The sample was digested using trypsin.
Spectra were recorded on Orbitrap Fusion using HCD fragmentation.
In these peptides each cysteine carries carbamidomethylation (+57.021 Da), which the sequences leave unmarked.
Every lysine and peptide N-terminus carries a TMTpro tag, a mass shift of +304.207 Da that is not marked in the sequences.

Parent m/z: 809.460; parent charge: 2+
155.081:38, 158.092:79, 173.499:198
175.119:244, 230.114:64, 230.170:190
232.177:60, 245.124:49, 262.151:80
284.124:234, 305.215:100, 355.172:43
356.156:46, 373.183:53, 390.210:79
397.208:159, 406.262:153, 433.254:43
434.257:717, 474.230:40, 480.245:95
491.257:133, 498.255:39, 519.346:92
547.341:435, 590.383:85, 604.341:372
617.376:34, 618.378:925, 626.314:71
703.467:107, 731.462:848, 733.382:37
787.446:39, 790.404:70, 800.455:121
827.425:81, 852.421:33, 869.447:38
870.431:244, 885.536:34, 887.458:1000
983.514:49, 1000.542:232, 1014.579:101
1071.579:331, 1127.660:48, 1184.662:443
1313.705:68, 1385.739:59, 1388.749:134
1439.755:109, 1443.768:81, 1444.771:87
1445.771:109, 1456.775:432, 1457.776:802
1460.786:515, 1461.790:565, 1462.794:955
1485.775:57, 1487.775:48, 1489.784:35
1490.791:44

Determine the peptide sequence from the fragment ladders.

A precursor at m/z 809.460 with charge 2+ means a neutral mass of 1616.905 Da.

y ladder, read from the C-terminal end, beginning with water plus a proton (19.018):
y1 175.119: +156.101 = R
y2 262.151: +87.032 = S
y3 390.210: +128.059 = Q
y4 491.257: +101.047 = T
y5 604.341: +113.084 = L/I
y6 733.382: +129.041 = E
y7 790.404: +57.022 = G
y8 887.458: +97.054 = P
y9 1000.542: +113.084 = L/I
y10 1071.579: +71.037 = A
y11 1184.662: +113.083 = L/I
Intact peptide (MH+) less the final y ion: 433.25 = E with the terminal +304.21

The b-ion series, read from the N-terminus, with a start of 1.007 (one proton):
b1 434.257: +433.250 = E with the terminal +304.21
b2 547.341: +113.084 = L/I
b3 618.378: +71.037 = A
b4 731.462: +113.084 = L/I
b6 885.536: +154.074 = a gap that may be G + P (this step gives no order)
b7 1014.579: +129.043 = E
b8 1127.660: +113.081 = L/I

The spectrum matches ELALPGELTQSR, whose calculated mass is 1616.906 Da. The ladders do not distinguish L from I.

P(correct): 99%
Marked peaks: 175.119 -> y1 | 262.151 -> y2 | 390.210 -> y3 | 491.257 -> y4 | 604.341 -> y5 | 733.382 -> y6 | 790.404 -> y7 | 887.458 -> y8 | 1000.542 -> y9 | 1071.579 -> y10 | 1184.662 -> y11 | 434.257 -> b1 | 547.341 -> b2 | 618.378 -> b3 | 731.462 -> b4 | 885.536 -> b6 | 1014.579 -> b7 | 1127.660 -> b8 | 158.092 -> y1-NH3 | 245.124 -> y2-NH3 | 373.183 -> y3-NH3 | 474.230 -> y4-NH3 | 869.447 -> y8-H2O | 870.431 -> y8-NH3 | 983.514 -> y9-NH3 | 406.262 -> a1 | 519.346 -> a2 | 590.383 -> a3 | 703.467 -> a4 | 800.455 -> precursor-H2O++ | 155.081 -> int(PG) | 230.114 -> int(TQ) | 284.124 -> int(PGE) | 397.208 -> int(LPGE) | 498.255 -> int(PGELT) | 626.314 -> int(PGELTQ) | 305.215 -> tag ion